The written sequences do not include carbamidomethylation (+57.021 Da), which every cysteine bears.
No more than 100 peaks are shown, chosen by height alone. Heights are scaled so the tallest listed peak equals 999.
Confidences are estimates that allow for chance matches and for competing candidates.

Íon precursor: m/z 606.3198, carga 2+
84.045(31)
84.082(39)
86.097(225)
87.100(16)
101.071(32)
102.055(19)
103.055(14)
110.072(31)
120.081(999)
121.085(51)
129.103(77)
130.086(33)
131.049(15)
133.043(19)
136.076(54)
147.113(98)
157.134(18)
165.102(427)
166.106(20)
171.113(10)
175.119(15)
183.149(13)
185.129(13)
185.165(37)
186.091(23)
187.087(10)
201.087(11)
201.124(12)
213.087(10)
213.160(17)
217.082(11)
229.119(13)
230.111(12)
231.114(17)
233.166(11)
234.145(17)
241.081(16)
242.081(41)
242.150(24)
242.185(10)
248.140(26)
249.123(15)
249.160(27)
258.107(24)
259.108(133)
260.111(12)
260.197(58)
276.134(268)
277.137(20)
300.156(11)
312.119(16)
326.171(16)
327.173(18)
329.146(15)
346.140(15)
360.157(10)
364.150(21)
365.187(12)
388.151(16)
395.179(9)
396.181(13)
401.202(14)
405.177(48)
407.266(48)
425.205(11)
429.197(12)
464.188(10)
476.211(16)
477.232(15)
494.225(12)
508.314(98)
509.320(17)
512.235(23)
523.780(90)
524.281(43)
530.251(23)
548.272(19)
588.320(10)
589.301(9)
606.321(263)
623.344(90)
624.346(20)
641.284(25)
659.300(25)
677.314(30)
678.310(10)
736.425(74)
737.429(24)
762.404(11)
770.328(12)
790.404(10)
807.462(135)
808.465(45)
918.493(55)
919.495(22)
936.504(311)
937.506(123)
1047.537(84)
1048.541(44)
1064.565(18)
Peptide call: FQEALDTFLK
Certainty: high, 99%
Molecular formula: C57H86N12O17
Monoisotopic mass: 1210.6234 Da
Precursor mass error: +1.4 ppm
Bonds covered: 9 of 9
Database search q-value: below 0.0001
Measured neutral mass: 1210.625 Da
Peak labels:
| m/z | ion |
|---|---|
| 84.045 | imm(E-H2O) |
| 84.082 | imm(K-NH3) |
| 86.097 | imm(L/I) |
| 87.100 | imm(L/I) M+1 |
| 101.071 | imm(Q) |
| 102.055 | imm(E) |
| 120.081 | imm(F) |
| 121.085 | imm(F) M+1 |
| 129.103 | y1-H2O |
| 130.086 | y1-NH3 |
| 147.113 | y1 |
| 157.134 | AL-CO internal |
| 185.129 | AL internal |
| 201.087 | EA internal |
| 201.124 | LD-CO internal |
| 217.082 | DT internal |
| 229.119 | LD internal |
| 230.111 | QE-CO internal |
| 231.114 | TF-H2O internal |
| 242.185 | y2-H2O |
| 248.140 | a2 |
| 249.123 | TF internal |
| 258.107 | QE internal |
| 259.108 | b2-NH3 |
| 260.111 | b2-NH3 M+1 |
| 260.197 | y2 |
| 276.134 | b2 |
| 277.137 | b2 M+1 |
| 300.156 | ALD internal |
| 329.146 | QEA internal |
| 346.140 | DTF-H2O internal |
| 364.150 | DTF internal |
| 388.151 | b3-NH3 |
| 401.202 | ALDT internal |
| 405.177 | b3 |
| 407.266 | y3 |
| 429.197 | EALD internal |
| 476.211 | b4 |
| 477.232 | LDTF internal |
| 508.314 | y4 |
| 509.320 | y4 M+1 |
| 523.780 | y9-H2O++ |
| 524.281 | y9-H2O++ M+1 |
| 589.301 | b5 |
| 606.321 | parent++ |
| 623.344 | y5 |
| 624.346 | y5 M+1 |
| 736.425 | y6 |
| 737.429 | y6 M+1 |
| 807.462 | y7 |
| 808.465 | y7 M+1 |
| 918.493 | y8-H2O |
| 919.495 | y8-H2O M+1 |
| 936.504 | y8 |
| 937.506 | y8 M+1 |
| 1064.565 | y9 |

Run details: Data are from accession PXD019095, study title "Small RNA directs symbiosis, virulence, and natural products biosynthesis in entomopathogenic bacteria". Source organism: Photorhabdus laumondii. The proteins were cleaved with trypsin. Spectrometer: Q Exactive.